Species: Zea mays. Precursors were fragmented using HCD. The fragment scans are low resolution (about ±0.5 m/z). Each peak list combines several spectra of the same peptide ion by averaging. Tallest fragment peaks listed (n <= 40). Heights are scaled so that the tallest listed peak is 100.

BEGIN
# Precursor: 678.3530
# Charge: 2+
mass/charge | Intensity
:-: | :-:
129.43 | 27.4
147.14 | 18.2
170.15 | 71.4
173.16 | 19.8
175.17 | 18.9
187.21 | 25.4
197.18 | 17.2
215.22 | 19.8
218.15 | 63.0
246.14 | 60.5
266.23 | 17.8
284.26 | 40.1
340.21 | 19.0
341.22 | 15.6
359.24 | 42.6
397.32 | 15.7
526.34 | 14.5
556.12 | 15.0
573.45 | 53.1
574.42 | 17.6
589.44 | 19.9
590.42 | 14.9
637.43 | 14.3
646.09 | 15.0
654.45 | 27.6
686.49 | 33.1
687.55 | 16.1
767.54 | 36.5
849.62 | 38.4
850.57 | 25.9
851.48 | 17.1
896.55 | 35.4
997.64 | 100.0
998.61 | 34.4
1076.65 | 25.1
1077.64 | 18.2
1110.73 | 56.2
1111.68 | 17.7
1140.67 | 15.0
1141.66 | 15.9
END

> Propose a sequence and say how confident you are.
{"NMLTELQELHK": "99%"}

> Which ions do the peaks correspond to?
997.64 y8, 218.15 a2, 246.14 b2, 1110.73 y9, 359.24 b3, 284.26 y2, 767.54 y6, 896.55 y7, 998.61 y8+i, 654.45 y5, 589.44 b5, 147.14 y1, 266.23 y2-18, 1111.68 y9+i, 397.32 y3, 556.12 y9^2, 526.34 y4, 637.43 y5-17

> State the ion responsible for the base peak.
At m/z 997.64 the ion is y8, which denotes the last 8 residues (TELQELHK), charge 1+.